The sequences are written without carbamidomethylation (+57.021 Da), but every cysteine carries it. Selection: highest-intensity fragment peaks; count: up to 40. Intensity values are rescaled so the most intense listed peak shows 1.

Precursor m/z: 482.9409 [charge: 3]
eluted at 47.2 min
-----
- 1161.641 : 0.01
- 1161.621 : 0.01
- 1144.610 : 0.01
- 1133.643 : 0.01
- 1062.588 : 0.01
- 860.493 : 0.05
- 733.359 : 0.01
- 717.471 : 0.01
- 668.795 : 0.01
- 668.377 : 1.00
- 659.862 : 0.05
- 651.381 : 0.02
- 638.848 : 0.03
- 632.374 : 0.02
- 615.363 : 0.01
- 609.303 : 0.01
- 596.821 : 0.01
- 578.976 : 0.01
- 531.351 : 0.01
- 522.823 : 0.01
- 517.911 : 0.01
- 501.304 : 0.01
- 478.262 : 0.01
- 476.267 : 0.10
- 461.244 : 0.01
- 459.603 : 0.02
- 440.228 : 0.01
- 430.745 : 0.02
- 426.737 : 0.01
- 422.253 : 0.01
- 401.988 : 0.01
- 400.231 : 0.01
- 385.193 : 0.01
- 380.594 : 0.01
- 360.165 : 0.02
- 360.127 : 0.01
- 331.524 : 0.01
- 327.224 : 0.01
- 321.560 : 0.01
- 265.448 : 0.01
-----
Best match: KNYPTLANIERK, high
Explained intensity: 5%; Cleavages seen: 3 of 11; Protein match: FMR1-interacting protein NUFIP1 (NUFIP1, Q9UHK0); Order not fixed by the main ion series: N2-T5, L6-E10, R11-K12
Assigned peaks: 422.253 -> y7++, 659.862 -> y11++, 1144.610 -> b10

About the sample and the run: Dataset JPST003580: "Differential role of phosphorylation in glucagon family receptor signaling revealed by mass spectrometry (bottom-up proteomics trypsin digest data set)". The biological source of the sample is Homo sapiens. FreeStyle 293-F lysates; anti-FLAG (or streptavidin) enrichment on AssayMap Bravo; reduction, alkylation, trypsin/Lys-C digest; nanoElute C18 80 min gradient on timsTOF Pro, DDA-PASEF and DIA-PASEF; Mascot search and Skyline quantification. The sample: strain: FreeStyle 293-F; material: cells; treatment: glucagon (1-29); dose: 1 µM; time: 10 min. For digestion, trypsin was used.